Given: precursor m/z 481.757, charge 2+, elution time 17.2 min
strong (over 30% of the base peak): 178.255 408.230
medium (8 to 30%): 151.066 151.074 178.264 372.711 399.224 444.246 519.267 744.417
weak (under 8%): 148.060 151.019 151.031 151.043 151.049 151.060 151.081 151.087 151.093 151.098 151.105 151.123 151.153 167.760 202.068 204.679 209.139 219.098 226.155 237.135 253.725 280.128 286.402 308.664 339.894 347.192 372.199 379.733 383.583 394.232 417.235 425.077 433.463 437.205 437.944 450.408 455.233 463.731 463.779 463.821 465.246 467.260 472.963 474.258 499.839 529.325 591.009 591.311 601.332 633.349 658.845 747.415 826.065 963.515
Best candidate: SQRFPKAE (very high)
PTMs: none; Formula: C42H67N13O13; Monoisotopic mass: 961.4981 Da; Backbone bonds with an ion: 6 of 7; Protein match: Albumin (ALB, P02768); Measured neutral mass: 961.499 Da
Ions assigned: y1 +E 148.060 | y2 +A 219.098 | y3 +K 347.192 | y4 +P 444.246 | y5 +F 591.311 | y6 +R 747.415 | b3 +SQR 372.199 | b4 +F 519.267 | b5^2 +P 308.664 | b6 +K 744.417 | b6^2 372.711 | b7^2 +A 408.230 | b7-18^2 399.224 | int(RFPK) 529.325

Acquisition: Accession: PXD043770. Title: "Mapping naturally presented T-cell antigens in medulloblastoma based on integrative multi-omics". Source organism: Homo sapiens. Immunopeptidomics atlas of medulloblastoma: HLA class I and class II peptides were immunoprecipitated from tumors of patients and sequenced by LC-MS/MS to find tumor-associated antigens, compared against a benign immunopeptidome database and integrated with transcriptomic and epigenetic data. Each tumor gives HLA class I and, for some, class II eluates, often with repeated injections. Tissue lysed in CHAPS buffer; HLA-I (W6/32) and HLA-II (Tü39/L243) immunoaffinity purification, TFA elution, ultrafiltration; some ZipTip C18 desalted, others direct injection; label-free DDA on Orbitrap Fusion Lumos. Sample details: material: brain tumor tissue; clinical group: medulloblastoma; extract: HLA class I immunoprecipitation (W6/32). The peptides were measured without protease digestion. Peptides were fragmented with CID and the spectra were recorded on Orbitrap Fusion Lumos.